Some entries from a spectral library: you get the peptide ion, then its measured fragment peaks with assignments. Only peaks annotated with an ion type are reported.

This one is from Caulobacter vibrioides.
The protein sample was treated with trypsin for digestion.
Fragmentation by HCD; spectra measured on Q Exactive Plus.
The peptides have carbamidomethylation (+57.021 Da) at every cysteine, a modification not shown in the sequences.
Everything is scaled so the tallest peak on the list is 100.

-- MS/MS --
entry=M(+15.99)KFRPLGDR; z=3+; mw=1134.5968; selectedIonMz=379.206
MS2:
{84.082, 31} "Imm-K-NH3"
{86.097, 32} "Imm-L/I"
{112.087, 8} "Imm-R-NH3"
{175.118, 48} "y1"
{357.207, 20} "y6^2"
{357.872, 8} "precursor-CH4SO^3"
{430.741, 100} "y7^2"
{494.788, 21} "y8^2"
{557.304, 10} "y5"
Posterior probability: 99%

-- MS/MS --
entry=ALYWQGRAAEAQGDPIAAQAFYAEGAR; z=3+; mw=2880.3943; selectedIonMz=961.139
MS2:
{200.102, 9} "internal AQ"
{211.144, 18} "internal PI"
{271.139, 8} "internal AAQ"
{282.181, 24} "internal PIA"
{301.115, 6} "internal QGD"
{303.176, 26} "y3"
{348.191, 17} "b3"
{350.151, 4} "internal YW"
{353.215, 6} "internal PIAA"
{372.149, 14} "internal AQGD"
{432.219, 15} "y4"
{481.278, 6} "internal PIAAQ"
{503.256, 24} "y5"
{666.322, 29} "y6"
{682.847, 17} "y13^2"
{683.352, 19} "y13^2 isotope"
{759.359, 5} "b14^2"
{799.372, 5} "b15-NH3^2"
{807.878, 6} "b15^2"
{813.389, 64} "y7"
{875.451, 7} "b7"
{884.427, 67} "y8"
{995.465, 5} "y9-NH3"
{1012.482, 57} "y9"
{1017.525, 16} "b9"
{1083.523, 75} "y10"
{1146.562, 27} "b10"
{1154.557, 89} "y11"
{1174.570, 6} "y23^2"
{1217.597, 20} "b11"
{1267.630, 21} "y12"
{1345.664, 19} "b12"
{1346.691, 6} "y13-H2O"
{1364.698, 68} "y13"
{1517.711, 100} "b14"
{1536.732, 8} "y15"
{1727.845, 5} "b16"
Posterior probability: 99%

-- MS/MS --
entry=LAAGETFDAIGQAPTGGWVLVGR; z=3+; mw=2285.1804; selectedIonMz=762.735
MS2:
{157.133, 8} "a2"
{171.113, 9} "internal IG"
{175.119, 6} "y1"
{185.129, 26} "b2"
{186.087, 29} "internal GQ"
{199.107, 8} "internal PT"
{232.141, 7} "y2"
{300.154, 6} "internal DAI"
{444.292, 23} "y4"
{521.295, 28} "y10^2"
{543.362, 19} "y5"
{786.471, 7} "y7"
{843.475, 39} "y8"
{876.409, 23} "b9"
{944.527, 26} "y9"
{1023.567, 17} "y10-H2O"
{1041.580, 100} "y10"
Posterior probability: 99%

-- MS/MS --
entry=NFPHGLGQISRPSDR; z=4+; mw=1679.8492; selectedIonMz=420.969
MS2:
{120.081, 52} "Imm-F"
{175.119, 66} "y1"
{186.087, 8} "internal GQ"
{195.087, 8} "internal HG"
{207.124, 12} "internal PH-CO"
{234.124, 40} "a2"
{235.119, 40} "internal PH"
{315.669, 5} "y5^2"
{359.185, 81} "y6^2"
{406.720, 5} "y7-H2O^2"
{415.727, 100} "y7^2"
{441.569, 72} "y12^3"
{471.243, 45} "y8-NH3^2"
{473.920, 12} "y13^3"
{474.230, 31} "y4"
{479.758, 17} "y8^2"
{499.754, 33} "y9-NH3^2"
{508.267, 44} "y9^2"
{564.810, 14} "y10^2"
{584.808, 20} "y11-NH3^2"
{593.320, 100} "y11^2"
{653.335, 5} "y12-NH3^2"
{661.849, 20} "y12^2"
{700.337, 12} "y6-NH3"
{706.333, 8} "b7-NH3"
Posterior probability: 99%